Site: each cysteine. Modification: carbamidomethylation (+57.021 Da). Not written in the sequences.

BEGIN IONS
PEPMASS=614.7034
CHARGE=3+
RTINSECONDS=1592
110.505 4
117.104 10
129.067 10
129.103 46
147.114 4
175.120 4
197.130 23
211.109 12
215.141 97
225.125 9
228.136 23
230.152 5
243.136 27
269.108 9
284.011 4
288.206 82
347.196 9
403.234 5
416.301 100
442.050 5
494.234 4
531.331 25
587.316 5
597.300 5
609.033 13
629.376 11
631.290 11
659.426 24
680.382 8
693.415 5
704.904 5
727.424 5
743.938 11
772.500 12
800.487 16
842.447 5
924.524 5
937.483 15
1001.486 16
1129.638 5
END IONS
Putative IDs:
* EILTKKNDQIKDLRK, 99%
PTMs: none | Molecular formula: C80H144N24O25 | Calculated mass: 1841.0734 Da | Share of listed intensity explained: 61% | Backbone bonds with an ion: 10 of 14 | Stretches of unproven order: E1-I2, N7-Q9, L13-R14
Fragment ions: 129.103 y1-H2O, 147.114 y1, 215.141 a2, 225.125 b2-H2O, 230.152 int. TK, 243.136 b2, 416.301 y3, 531.331 y4, 609.033 prec-NH3+++, 629.376 y10++, 659.426 y5, 693.415 y11++, 704.904 b12-H2O++, 743.938 y12++, 772.500 y6, 800.487 y13++, 924.524 b8-H2O, 1129.638 y9

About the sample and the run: Organism(s): Homo sapiens. Proteins were proteolysed with trypsin. For these spectra the fragmentation method was HCD.